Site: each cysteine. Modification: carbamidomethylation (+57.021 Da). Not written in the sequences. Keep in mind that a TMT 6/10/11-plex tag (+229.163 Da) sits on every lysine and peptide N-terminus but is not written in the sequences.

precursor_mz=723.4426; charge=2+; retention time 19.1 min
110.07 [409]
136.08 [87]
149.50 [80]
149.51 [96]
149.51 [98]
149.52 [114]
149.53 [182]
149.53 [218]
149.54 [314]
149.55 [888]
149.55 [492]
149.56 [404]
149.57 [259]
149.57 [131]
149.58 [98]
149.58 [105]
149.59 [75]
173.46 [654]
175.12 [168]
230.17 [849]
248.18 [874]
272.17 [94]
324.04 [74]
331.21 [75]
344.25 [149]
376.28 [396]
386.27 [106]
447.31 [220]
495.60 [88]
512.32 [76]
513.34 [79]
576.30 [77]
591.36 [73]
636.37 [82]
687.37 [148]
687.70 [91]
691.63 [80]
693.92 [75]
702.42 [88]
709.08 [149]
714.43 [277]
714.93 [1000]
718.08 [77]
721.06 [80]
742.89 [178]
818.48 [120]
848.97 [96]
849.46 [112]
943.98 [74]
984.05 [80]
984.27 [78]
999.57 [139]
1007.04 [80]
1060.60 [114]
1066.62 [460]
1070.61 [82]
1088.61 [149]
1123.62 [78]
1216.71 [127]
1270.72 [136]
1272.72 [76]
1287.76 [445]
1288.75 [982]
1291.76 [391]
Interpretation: RLEELEAK - 80% / RRAAWEAK - 10%
What each peak is (first sequence): 230.17 -> intact tag, 376.28 -> y1, 386.27 -> b1, 447.31 -> y2, 714.43 -> precursor-H2O++, 714.93 -> precursor-NH3++, 818.48 -> y5, 999.57 -> b6, 1060.60 -> y7, 1070.61 -> b7

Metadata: Sample source (organism): Homo sapiens. Sample details: material: sperm from semen; clinical group: normal. For digestion, trypsin was used. The mass spectrometer used was Orbitrap Fusion, with HCD as the fragmentation method.